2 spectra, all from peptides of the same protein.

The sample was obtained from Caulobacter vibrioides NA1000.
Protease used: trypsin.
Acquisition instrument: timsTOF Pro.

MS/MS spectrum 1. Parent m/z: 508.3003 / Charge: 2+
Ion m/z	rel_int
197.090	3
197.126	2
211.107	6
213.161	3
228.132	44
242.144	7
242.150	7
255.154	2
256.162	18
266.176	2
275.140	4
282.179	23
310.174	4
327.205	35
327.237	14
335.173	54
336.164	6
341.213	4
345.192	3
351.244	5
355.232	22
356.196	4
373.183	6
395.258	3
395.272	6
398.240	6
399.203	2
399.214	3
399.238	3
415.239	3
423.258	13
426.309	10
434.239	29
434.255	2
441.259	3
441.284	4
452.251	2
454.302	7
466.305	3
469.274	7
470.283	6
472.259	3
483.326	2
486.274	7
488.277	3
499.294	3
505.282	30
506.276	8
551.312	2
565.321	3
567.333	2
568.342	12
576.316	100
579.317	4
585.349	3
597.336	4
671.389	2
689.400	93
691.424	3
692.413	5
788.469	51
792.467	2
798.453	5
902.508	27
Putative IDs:
- LNVLAAVMGK, firm, 99%
Peak labels:
mz,ion
335.173,y3 +MGK
434.239,y4 +V
505.282,y5 +A
576.316,y6 +A
689.400,y7 +L
788.469,y8 +V
902.508,y9 +N
228.132,b2 +LN
327.205,b3 +V
211.107,b2-NH3
310.174,b3-NH3
423.258,b4-NH3
499.294,precursor-H2O++
213.161,int VL
242.150,int AAV
355.232,int VLAA
398.240,int NVLA

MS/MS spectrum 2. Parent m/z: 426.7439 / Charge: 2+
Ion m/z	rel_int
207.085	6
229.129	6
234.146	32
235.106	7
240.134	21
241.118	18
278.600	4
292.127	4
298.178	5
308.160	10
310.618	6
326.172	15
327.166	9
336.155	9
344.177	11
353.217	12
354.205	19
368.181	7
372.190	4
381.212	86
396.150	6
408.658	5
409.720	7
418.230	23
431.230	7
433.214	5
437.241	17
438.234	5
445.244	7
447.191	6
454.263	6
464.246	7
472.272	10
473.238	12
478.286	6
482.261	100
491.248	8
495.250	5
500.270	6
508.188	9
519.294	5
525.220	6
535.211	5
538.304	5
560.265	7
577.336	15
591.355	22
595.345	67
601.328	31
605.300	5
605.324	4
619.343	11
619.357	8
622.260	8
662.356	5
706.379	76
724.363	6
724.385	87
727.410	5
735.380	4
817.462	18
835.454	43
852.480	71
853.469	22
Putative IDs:
- KEITFSK, firm, 99%
Peak labels:
mz,ion
234.146,y2 +SK
381.212,y3 +F
482.261,y4 +T
595.345,y5 +I
298.178,y5++
724.385,y6 +E
472.272,b4
619.343,b5 +F
706.379,b6 +S
464.246,y4-H2O
577.336,y5-H2O
240.134,b2-H2O
241.118,b2-NH3
353.217,b3-H2O
354.205,b3-NH3
454.263,b4-H2O
601.328,b5-H2O
418.230,precursor-NH3++
852.480,precursor
235.106,int FS
336.155,int TFS
491.248,int EITF

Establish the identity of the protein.
2-oxoglutarate dehydrogenase E1 component (sucA, A0A0H3C4B5).

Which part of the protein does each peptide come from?
KEITFSK (224-230), LNVLAAVMGK (297-306).

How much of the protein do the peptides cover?
Of the 987 residues in the protein, the peptides cover 17, or 2%.